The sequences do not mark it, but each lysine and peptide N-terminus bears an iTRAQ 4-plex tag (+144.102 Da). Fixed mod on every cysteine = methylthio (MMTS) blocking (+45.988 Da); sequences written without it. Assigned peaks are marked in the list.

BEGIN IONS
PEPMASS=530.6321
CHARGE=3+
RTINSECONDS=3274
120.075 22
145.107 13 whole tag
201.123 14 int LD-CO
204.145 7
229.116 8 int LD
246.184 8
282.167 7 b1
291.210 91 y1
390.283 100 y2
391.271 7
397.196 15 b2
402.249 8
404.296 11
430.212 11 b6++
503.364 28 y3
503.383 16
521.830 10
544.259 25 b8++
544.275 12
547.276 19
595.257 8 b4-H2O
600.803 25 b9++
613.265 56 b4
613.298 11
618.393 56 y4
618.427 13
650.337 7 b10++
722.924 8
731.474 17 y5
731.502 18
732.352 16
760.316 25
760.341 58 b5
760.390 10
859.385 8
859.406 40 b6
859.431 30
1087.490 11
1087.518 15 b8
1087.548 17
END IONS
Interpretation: HDTDFVLDIVK
Est. probability: 99%
Chemical formula: C67[13C]6H116N16[15N]2O21; Theoretical neutral mass: 1588.8704 Da; Precursor mass error: +2.5 ppm; Cleavages seen: 9 of 10; Observed mass: 1588.874 Da; Stretches of unproven order: T3-D4

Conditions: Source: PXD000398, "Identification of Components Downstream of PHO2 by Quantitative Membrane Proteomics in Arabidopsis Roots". Organism(s): Arabidopsis thaliana. Conditions of this sample: material: root; fraction: SCX fraction 48. Enzymatic digestion was performed using trypsin. Instrument | TripleTOF 5600.